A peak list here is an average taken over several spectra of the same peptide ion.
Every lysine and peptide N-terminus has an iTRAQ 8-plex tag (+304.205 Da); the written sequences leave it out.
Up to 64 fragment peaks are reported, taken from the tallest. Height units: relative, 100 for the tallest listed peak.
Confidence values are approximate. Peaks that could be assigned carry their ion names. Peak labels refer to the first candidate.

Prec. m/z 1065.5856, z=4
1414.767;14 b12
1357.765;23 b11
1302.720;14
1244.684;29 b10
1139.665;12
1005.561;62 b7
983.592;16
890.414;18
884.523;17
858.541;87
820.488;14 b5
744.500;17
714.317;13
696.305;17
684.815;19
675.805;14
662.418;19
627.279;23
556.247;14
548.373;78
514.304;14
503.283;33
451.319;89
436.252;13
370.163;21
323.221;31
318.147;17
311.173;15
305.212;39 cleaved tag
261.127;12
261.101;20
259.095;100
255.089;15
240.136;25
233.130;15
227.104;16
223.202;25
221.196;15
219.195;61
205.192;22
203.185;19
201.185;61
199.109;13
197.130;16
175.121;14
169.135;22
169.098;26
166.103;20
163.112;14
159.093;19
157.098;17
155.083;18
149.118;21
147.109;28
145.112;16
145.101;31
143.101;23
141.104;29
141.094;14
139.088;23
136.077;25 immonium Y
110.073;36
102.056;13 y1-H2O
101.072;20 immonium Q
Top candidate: TIATENAPAAIGPYVQGVDLGNMIITSGQIPVNPKT (low, 60%) / another sequence or form (low, 40%)

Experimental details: Derived from Escherichia coli. Method used for fragmentation: HCD.